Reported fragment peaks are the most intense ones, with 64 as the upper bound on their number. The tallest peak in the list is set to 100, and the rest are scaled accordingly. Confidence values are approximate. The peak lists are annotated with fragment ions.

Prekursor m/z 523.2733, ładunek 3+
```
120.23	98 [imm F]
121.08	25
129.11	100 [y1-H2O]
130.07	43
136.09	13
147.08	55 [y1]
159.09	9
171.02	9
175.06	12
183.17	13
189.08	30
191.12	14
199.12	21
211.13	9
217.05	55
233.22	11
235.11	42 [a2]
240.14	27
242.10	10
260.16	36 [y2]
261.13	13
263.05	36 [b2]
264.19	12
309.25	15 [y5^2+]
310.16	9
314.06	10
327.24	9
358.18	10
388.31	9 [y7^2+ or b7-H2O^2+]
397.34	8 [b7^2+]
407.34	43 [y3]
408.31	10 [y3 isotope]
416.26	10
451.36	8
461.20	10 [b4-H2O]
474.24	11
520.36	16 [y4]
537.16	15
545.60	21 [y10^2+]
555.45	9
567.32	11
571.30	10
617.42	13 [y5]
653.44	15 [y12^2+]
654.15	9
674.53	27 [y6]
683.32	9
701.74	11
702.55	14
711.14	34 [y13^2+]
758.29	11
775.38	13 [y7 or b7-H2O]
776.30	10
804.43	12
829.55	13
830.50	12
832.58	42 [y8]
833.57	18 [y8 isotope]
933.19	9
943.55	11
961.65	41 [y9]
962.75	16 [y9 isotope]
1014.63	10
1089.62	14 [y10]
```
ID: FDSEKEGTGPIFIK 0.99
Modified residues: none; Molecular formula: C72H110N16O23; Explained intensity: 56%; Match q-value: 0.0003; Observed mass: 1566.798 Da; Residues the ladder does not order: S3-E4

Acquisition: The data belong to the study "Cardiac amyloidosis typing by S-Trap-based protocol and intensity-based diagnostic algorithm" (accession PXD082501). organism=Homo sapiens. Conditions of this sample: material: endomyocardial biopsy, amyloid-rich microdissected area; clinical group: cardiac amyloidosis; extract: S-Trap tryptic digest. Proteolysis was carried out with trypsin. Spectra were recorded on Orbitrap Fusion using HCD fragmentation. Low-resolution MS/MS; allow 0.5 m/z on fragment masses.